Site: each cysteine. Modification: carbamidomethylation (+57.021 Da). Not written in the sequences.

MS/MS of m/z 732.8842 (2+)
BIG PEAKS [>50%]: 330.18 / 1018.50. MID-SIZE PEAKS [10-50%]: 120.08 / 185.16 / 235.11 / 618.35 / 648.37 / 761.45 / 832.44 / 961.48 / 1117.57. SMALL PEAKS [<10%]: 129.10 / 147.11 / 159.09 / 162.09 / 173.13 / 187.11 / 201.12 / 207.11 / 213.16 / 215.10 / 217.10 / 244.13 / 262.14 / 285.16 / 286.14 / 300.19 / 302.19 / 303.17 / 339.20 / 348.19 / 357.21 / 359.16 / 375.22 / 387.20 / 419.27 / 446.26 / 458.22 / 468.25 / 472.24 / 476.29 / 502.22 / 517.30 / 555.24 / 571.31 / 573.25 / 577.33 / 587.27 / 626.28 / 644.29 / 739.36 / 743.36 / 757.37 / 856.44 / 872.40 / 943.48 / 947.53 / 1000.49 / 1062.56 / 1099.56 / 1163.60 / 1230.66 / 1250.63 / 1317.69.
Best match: FSLVGEVDTAAIDK
Estimated confidence: very high, 99%
Chemical formula: C65H105N15O23
Calculated mass: 1463.7508 Da
Cleavages seen: 12 of 13
Taxon: Pisum sativum
Peaks accounted for: 120.08 is imm F; 129.10 is y1-H2O; 147.11 is y1; 173.13 is int(SL-CO); 185.16 is int(LV-CO); 187.11 is int(VD-CO); 201.12 is int(SL); 207.11 is a2; 213.16 is int(LV); 215.10 is int(VD); 217.10 is b2-H2O; 235.11 is b2; 244.13 is y2-H2O; 262.14 is y2; 286.14 is int(VGE); 300.19 is int(SLV); 330.18 is b3-H2O; 348.19 is b3; 357.21 is y3-H2O; 359.16 is int(DTAA); 375.22 is y3; 446.26 is y4; 472.24 is y9-H2O 2+; 517.30 is y5; 618.35 is y6; 832.44 is y8; 943.48 is y9-H2O; 961.48 is y9; 1000.49 is y10-H2O; 1018.50 is y10; 1099.56 is y11-H2O; 1117.57 is y11; 1230.66 is y12; 1317.69 is y13

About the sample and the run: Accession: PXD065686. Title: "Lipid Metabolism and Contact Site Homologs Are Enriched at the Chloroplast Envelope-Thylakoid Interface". Species sampled: Lathyrus oleraceus. The sample: material: chloroplast membrane fraction; extract: sucrose gradient membrane fraction, in-gel tryptic digest. Cleaved with trypsin. Instrument | Orbitrap Eclipse.